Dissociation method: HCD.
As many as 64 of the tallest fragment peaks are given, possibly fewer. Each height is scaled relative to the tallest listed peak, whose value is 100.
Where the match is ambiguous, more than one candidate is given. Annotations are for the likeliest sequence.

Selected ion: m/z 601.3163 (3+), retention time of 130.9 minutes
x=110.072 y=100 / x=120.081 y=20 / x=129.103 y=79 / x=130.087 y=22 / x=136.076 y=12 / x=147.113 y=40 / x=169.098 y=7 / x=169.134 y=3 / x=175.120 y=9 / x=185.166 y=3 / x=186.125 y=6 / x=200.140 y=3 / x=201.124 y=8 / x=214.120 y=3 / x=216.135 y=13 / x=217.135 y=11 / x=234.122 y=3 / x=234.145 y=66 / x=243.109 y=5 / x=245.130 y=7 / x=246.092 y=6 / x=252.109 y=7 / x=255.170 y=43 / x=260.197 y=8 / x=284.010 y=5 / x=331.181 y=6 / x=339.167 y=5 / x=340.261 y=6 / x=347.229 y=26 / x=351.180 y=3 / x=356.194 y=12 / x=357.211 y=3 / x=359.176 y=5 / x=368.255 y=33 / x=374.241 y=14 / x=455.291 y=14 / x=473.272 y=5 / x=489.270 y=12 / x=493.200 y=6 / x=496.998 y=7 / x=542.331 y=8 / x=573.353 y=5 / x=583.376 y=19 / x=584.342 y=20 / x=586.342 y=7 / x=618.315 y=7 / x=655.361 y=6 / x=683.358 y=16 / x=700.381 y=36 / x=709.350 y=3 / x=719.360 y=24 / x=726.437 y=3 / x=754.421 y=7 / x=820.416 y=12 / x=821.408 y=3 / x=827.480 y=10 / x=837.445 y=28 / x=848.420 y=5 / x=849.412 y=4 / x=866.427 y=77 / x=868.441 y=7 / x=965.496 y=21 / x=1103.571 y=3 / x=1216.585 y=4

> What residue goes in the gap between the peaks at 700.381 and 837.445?
The residue matching the gap of 137.064 is histidine (H), residue mass 137.059.

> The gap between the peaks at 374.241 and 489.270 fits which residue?
A gap of 115.029 fits aspartate (D), residue mass 115.027.

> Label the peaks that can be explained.
147.113 [y1] | 260.197 [y2] | 374.241 [y3] | 489.270 [y4] | 618.315 [y5] | 719.360 [y6] | 866.427 [y7] | 965.496 [y8] | 1216.585 [y10] | 186.125 [b2] | 586.342 [b6] | 700.381 [b7] | 837.445 [b8] | 129.103 [y1-H2O] | 130.087 [y1-NH3] | 357.211 [y3-NH3] | 351.180 [y6-H2O 2+] | 848.420 [y7-H2O] | 849.412 [y7-NH3] | 169.098 [b2-NH3] | 683.358 [b7-NH3] | 820.416 [b8-NH3] | 214.120 [internal VN] | 246.092 [internal GMG] | 252.109 [internal NH] | 359.176 [internal GMGL] | 110.072 [imm. H] | 120.081 [imm. F]

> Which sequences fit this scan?
- KGMGLVNHVFTEDNLK - very strong, 99%

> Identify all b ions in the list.
b2, b6, b7 and b8.